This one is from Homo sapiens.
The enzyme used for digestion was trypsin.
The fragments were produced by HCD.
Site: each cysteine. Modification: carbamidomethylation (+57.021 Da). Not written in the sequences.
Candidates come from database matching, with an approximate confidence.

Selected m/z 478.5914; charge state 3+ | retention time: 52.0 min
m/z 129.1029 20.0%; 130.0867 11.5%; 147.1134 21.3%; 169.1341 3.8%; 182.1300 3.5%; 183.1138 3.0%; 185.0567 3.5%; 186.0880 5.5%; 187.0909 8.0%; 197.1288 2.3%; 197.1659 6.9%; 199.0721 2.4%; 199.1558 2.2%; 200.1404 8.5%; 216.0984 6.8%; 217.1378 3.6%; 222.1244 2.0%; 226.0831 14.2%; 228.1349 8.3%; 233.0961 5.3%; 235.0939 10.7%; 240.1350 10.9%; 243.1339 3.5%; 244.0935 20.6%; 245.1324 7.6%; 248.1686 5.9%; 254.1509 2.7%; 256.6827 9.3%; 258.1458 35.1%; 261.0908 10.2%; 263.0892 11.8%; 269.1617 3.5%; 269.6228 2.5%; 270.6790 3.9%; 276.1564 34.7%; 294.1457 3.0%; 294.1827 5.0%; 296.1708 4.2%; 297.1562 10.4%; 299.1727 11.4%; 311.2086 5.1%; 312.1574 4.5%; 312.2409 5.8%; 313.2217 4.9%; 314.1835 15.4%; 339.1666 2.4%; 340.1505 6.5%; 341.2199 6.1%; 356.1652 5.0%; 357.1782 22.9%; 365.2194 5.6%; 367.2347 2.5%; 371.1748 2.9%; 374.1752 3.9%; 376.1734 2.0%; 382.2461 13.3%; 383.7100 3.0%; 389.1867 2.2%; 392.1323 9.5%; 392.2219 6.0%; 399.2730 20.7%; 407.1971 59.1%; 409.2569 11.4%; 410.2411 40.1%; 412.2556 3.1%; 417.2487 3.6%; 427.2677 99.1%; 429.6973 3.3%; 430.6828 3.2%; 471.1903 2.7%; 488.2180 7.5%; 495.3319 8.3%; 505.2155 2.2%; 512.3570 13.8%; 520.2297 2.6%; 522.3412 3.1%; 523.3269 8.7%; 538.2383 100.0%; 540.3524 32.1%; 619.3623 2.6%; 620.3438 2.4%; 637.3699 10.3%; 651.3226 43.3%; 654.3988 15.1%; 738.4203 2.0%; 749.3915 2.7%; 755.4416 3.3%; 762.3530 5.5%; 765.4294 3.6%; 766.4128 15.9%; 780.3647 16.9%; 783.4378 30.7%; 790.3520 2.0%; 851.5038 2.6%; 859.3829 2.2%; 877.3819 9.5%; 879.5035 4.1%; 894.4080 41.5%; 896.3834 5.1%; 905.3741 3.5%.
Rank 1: KANLINELMMEK, 99%
Chemical formula: C61H108N16O19S2
Theoretical neutral mass: 1432.7418 Da
Precursor mass error: +7.4 ppm
Protein's organism: Homo sapiens
Measured neutral mass: 1432.752 Da
Annotated peaks: 538.2383 y4; 427.2677 b4; 407.1971 y3; 651.3226 y5; 894.4080 y7; 410.2411 b4-NH3; 258.1458 y2-H2O; 276.1564 y2; 540.3524 b5; 783.4378 b7; 357.1782 internal INE; 147.1134 y1; 399.2730 a4; 244.0935 internal NE; 129.1029 y1-H2O; 780.3647 y6; 766.4128 b7-NH3; 314.1835 b3; 654.3988 b6; 226.0831 internal NE-H2O; 512.3570 a5; 263.0892 internal MM; 130.0867 y1-NH3; 409.2569 b4-H2O; 299.1727 internal ANL; 235.0939 internal MM-CO; 297.1562 b3-NH3; 637.3699 b6-NH3; 261.0908 internal ME; 392.1323 internal MME; 877.3819 y7-NH3; 523.3269 b5-NH3; 200.1404 b2; 228.1349 internal NL; 245.1324 internal LM; 488.2180 internal NELM; 216.0984 internal NE-CO; 341.2199 internal NLI; 392.2219 b7 2+; 762.3530 y6-H2O; 186.0880 internal AN; 233.0961 internal ME-CO; 356.1652 internal ELM-H2O; 296.1708 b3-H2O; 879.5035 b8-NH3; 374.1752 internal ELM; 270.6790 b5 2+; 217.1378 internal LM-CO; 765.4294 b7-H2O; 182.1300 b2-H2O; 243.1339 internal EL; 755.4416 a7; 522.3412 b5-H2O; 412.2556 internal ANLI; 383.7100 b7-NH3 2+; 183.1138 b2-NH3; 520.2297 y4-H2O; 269.6228 y4 2+; 339.1666 internal INE-H2O; 505.2155 internal ELMM; 389.1867 y3-H2O; 376.1734 internal LMM